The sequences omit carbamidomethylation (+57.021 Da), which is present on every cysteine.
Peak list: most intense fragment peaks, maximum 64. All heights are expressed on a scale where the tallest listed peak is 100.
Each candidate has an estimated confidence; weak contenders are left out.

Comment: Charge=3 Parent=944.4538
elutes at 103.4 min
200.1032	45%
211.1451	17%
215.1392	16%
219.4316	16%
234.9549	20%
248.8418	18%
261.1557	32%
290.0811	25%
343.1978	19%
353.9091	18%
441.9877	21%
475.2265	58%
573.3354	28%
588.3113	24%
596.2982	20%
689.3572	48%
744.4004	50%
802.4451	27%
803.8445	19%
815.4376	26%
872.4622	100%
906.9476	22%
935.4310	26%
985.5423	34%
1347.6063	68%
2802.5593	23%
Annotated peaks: y2 +NK = 261.1557; y6 = 573.3354; y8 +GN = 744.4004; y9 +A = 815.4376; y10 +G = 872.4622; y11 +L = 985.5423; b2 +AQ = 200.1032; b12 = 1347.6063; y3-17 = 343.1978; internal PI = 211.1451; internal CE = 290.0811
Sequence: AQVGELKDEDFDPICELGAGNGGVVNK
Conf.: high, 90%
Monoisotopic mass: 2830.3443 Da; Mass error: -1.7 ppm; Share of listed intensity explained: 54%; Cleavages seen: 8 of 26; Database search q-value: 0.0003; Order not shown by the fragments: A1-Q2, V3-D12, P13-E16, G20-N21, G22-V25, N26-K27

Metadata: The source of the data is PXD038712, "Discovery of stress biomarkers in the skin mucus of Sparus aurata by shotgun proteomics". The sample analysed here came from Sparus aurata. The sample: material: skin mucus; treatment: hypoxia. For digestion, trypsin was used. The spectra were recorded on Q Exactive.